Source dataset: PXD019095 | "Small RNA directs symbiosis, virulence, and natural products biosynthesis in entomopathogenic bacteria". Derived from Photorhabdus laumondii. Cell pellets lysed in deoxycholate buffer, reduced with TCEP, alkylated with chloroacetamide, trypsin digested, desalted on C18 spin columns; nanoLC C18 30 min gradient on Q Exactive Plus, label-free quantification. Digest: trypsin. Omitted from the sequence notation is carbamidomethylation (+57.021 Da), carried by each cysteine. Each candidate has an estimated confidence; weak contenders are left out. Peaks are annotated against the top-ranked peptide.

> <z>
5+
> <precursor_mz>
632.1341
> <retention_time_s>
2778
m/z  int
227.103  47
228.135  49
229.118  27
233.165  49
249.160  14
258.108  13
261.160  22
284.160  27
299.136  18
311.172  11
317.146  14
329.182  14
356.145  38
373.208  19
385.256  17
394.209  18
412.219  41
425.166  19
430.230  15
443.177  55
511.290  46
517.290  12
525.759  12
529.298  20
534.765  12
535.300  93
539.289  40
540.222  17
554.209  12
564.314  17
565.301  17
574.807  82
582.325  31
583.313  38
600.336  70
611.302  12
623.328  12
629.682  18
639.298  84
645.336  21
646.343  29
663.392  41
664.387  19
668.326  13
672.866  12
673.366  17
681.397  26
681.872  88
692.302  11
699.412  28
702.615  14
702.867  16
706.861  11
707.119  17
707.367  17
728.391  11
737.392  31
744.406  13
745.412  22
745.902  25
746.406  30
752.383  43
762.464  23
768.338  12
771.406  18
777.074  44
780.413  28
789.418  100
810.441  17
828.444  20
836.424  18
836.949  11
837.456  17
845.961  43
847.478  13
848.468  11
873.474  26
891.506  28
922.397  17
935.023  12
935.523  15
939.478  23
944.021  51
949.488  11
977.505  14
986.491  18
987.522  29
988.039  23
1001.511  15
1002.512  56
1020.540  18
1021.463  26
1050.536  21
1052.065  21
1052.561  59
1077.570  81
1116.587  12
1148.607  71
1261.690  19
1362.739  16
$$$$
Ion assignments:
- y5, 535.300
- y6, 663.392
- y7, 762.464
- y8, 891.506
- y9, 1020.540
- y10, 1077.570
- y10²⁺, 539.289
- y11, 1148.607
- y11²⁺, 574.807
- y12, 1261.690
- y13, 1362.739
- y13²⁺, 681.872
- y14²⁺, 745.902
- y15²⁺, 789.418
- y16²⁺, 845.961
- y16³⁺, 564.314
- y18²⁺, 944.021
- y18³⁺, 629.682
- y20²⁺, 1052.065
- y21²⁺, 1116.587
- y22³⁺, 777.074
- b2, 228.135
- b3, 329.182
- b4, 430.230
- b5, 529.298
- b6, 600.336
- b8, 828.444
- y13-H2O²⁺, 672.866
- y13-NH3²⁺, 673.366
- y14-NH3²⁺, 737.392
- y15-H2O²⁺, 780.413
- y16-H2O²⁺, 836.949
- y18-H2O²⁺, 935.023
- b3-H2O, 311.172
- b4-H2O, 412.219
- b5-H2O, 511.290
- b6-H2O, 582.325
- b6-NH3, 583.313
- b7-H2O, 681.397
- b8-H2O, 810.441
- int(EP), 227.103
- int(VE), 229.118
- int(AGE), 258.108
- int(SPV), 284.160
- int(SQT-H2O), 299.136
- int(SQT), 317.146
- int(EPE), 356.145
- int(TTVA), 373.208
- int(PEES), 443.177
- int(PEESPV), 639.298
- y6 isotope, 664.387
- y14²⁺ isotope, 746.406
- y16-H2O²⁺ isotope, 837.456
- y18-H2O²⁺ isotope, 935.523
Proposed peptide: NITTVAVEPEESPVISQTLAGEEVKPGPHK [99%]
Mods: none; Elemental formula: C138H226N36O48; Monoisotopic mass: 3155.6350 Da; Mass error: -0.3 ppm; Intensity explained: 67%; Bonds covered: 21 of 29; Protein's organism: Photorhabdus laumondii